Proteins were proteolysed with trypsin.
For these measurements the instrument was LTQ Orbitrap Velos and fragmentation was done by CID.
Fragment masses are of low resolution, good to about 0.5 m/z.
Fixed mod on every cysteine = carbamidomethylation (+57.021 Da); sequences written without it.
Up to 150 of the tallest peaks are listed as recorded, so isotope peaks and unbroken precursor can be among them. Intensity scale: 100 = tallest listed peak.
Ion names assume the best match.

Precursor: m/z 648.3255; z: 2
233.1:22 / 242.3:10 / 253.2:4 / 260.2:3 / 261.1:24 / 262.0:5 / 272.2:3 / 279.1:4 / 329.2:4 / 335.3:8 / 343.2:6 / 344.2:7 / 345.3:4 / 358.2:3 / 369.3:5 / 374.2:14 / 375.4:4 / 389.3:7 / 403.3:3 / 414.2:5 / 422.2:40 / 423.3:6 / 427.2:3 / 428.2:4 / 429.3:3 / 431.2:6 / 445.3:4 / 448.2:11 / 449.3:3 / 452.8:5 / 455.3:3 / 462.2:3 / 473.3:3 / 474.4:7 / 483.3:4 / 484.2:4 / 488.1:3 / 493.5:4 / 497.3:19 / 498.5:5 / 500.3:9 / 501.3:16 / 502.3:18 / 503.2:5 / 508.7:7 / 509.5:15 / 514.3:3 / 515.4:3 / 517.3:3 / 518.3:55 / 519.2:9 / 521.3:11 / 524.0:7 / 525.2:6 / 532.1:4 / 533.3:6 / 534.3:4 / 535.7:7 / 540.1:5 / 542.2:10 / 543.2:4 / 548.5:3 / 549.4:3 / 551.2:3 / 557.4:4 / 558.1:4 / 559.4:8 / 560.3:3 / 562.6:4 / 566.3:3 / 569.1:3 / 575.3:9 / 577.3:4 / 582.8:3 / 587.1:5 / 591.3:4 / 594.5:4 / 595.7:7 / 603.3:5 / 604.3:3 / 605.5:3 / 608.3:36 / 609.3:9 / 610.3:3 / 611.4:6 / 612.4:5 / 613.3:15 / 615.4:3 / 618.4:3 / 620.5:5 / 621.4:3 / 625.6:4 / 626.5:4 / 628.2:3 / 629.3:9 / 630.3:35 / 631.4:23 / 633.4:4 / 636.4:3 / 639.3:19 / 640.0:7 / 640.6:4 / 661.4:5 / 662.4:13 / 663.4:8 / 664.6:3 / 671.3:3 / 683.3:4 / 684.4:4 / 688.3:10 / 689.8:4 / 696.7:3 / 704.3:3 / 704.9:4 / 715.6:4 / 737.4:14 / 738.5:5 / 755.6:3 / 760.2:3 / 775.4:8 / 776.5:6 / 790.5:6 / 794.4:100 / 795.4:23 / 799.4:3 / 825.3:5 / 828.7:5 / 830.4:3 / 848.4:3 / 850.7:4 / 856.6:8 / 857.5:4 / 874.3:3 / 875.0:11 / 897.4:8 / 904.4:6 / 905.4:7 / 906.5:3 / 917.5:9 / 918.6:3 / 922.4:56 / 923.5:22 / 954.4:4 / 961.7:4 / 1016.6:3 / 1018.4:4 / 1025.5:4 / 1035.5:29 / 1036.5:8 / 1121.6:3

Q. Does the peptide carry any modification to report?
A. No modification to report.

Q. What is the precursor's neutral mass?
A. Take the m/z, subtract 1.00728, multiply what remains by 2, and you get 1294.636 Da.

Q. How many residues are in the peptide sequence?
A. 11 residues.

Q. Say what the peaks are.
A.
mz,ion
422.2,y3
521.3,y4
608.3,y5
737.4,y6
794.4,y7
922.4,y8
1035.5,y9
518.3,y9^2
261.1,b2
374.2,b3
502.3,b4
559.4,b5
688.3,b6
775.4,b7
1121.6,b10
904.4,y8-18
542.2,b5-17
233.1,a2
639.3,prec-18^2
423.3,y3 M+1
543.2,b5-17 M+1
560.3,b5 M+1
609.3,y5 M+1
738.5,y6 M+1
795.4,y7 M+1
923.5,y8 M+1
1036.5,y9 M+1

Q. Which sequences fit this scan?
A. FLIQGESVSCR
Posterior probability: 0.99
Not ruled out: -

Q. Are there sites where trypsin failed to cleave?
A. No site was missed.

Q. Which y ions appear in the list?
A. y3, y4, y5, y6, y7, y8 and y9.

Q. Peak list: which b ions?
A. b2, b3, b4, b5, b6, b7 and b10.

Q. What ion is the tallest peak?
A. m/z 794.4 is identified as y7, representing the last 7 residues (GESVSCR), charge 1+.